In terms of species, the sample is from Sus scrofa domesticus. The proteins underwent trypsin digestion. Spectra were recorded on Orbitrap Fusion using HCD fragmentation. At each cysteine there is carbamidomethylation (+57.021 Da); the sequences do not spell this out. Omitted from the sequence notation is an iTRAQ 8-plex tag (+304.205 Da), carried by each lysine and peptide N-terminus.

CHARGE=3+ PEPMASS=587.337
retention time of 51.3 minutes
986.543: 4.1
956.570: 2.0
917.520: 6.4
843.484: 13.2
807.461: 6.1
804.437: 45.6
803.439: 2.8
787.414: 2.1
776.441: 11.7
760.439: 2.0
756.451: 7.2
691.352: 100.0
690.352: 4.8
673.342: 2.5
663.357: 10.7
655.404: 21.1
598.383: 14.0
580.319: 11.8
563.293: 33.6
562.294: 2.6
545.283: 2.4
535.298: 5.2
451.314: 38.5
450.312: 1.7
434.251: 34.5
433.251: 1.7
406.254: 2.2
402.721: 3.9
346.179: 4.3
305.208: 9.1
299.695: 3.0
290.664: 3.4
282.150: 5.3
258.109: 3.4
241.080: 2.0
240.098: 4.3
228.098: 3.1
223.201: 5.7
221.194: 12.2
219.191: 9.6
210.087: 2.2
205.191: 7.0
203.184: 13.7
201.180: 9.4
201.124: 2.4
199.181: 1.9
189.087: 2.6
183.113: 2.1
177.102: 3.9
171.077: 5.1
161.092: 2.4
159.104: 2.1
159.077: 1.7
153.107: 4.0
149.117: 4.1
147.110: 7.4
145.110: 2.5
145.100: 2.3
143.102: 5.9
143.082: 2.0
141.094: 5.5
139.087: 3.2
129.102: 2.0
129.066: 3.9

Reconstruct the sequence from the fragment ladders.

With a charge of 3+, the precursor at m/z 587.337 amounts to 1758.989 Da as a neutral molecule.

The y series is read from the C-terminus and starts from water plus a proton (19.018):
y1 451.314: +432.296 = K(+304.21)
y2 598.383: +147.069 = F
y3 655.404: +57.021 = G
y4 756.451: +101.047 = T
y5 843.484: +87.033 = S
y6 956.570: +113.086 = L/I
From the final y ion to the full peptide (MH+): 803.43 = an open gap

b series (read from the N-terminus; start 1.007, a proton):
b1 434.251: +433.244 = E with the terminal +304.21
b2 563.293: +129.042 = E
b3 691.352: +128.059 = Q
b4 804.437: +113.085 = L/I
b5 917.520: +113.083 = L/I

Peptide: EEQLLSTGFK | calculated mass: 1758.998 Da. The masses do not tell L from I, so that choice is not read from the ladders.

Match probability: 99%
Ion assignments: y1 +K 451.314, y2 +F 598.383, y2(2+) 299.695, y3 +G 655.404, y4 +T 756.451, y5 +S 843.484, y6 +L 956.570, b1 +E 434.251, b2 +E 563.293, b3 +Q 691.352, b4 +L 804.437, b5 +L 917.520, b2-H2O 545.283, b3-H2O 673.342, b4-NH3 787.414, b6-H2O 986.543, a1 406.254, a2 535.298, a3 663.357, a4 776.441, internal ST-CO 161.092, internal ST-H2O 171.077, internal LS-H2O 183.113, internal ST 189.087, internal LS 201.124, internal EQ-H2O 240.098, internal EQ 258.109